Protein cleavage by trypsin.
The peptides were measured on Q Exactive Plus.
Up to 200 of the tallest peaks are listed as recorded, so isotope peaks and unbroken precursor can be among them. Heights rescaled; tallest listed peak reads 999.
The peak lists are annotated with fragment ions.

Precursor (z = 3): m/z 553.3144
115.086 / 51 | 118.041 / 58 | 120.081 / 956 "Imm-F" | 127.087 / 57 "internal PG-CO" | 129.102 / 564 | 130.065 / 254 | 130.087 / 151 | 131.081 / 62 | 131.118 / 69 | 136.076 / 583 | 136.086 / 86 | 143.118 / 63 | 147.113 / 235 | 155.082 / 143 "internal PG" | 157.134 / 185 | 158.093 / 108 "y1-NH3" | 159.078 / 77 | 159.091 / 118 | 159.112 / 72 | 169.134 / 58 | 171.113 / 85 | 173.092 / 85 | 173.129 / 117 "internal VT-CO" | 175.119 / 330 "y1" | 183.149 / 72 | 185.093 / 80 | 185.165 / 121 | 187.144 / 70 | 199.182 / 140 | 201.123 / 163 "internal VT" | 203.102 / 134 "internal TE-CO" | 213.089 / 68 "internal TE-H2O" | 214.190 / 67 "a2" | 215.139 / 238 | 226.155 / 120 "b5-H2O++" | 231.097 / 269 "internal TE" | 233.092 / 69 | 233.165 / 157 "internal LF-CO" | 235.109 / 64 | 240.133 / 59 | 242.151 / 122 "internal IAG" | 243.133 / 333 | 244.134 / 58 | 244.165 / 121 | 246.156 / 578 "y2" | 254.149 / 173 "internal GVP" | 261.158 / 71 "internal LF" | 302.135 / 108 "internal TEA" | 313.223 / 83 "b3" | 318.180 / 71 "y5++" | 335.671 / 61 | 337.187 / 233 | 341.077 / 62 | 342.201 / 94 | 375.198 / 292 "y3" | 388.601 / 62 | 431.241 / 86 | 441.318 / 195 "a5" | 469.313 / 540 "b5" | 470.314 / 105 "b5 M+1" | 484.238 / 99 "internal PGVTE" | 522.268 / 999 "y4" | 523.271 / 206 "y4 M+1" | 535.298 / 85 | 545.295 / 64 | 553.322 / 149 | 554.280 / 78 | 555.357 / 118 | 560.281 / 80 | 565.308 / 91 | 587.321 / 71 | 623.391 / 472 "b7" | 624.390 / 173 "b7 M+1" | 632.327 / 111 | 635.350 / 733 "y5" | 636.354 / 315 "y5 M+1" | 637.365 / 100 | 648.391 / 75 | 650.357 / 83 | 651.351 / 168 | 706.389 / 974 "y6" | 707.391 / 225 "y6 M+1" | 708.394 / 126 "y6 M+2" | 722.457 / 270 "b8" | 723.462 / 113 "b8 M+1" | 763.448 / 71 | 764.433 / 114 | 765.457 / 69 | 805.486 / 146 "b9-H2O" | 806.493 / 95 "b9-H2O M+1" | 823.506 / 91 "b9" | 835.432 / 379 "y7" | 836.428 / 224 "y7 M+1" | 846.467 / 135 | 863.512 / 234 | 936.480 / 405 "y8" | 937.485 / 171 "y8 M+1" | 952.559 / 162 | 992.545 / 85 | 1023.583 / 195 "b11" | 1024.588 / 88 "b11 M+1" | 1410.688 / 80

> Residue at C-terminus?
Arginine, written R.

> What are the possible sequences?
1. KIAGVPGVTEALFEAR	confident

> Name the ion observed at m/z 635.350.
The ion y5 accounts for m/z 635.350: the last 5 residues (LFEAR), charge 1+.

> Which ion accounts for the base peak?
Peak at m/z 522.268, assigned y4: the last 4 residues (FEAR), charge 1+.